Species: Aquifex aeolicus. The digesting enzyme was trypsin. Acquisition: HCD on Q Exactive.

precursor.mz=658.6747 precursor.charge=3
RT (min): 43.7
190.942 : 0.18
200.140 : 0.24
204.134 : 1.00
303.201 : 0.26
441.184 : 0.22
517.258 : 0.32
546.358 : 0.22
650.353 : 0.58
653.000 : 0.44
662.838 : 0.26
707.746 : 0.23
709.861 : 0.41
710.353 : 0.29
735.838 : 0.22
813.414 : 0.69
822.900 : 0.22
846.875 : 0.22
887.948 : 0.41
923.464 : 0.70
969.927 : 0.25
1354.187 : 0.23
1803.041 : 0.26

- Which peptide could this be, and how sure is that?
  1) KALENPENHKYPSYVGK [firm, 99%]

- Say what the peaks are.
  200.140 = b2 | 204.134 = y2 | 303.201 = y3 | 517.258 = b9^2 | 650.353 = y6 | 653.000 = p-17^3 | 662.838 = b11^2 | 709.861 = y12^2 | 813.414 = y7 | 822.900 = y14-17^2 | 887.948 = y15^2 | 923.464 = y16^2

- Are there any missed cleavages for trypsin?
  Cleavage did not occur after K1 and K10; the total is 2.

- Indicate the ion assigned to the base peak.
  The peak at m/z 204.134 is the ion y2, which here means the last 2 residues (GK), charge 1+.

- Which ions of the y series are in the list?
  y2, y3, y6, y7, y12, y15 and y16.

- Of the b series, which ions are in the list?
  b2, b9 and b11.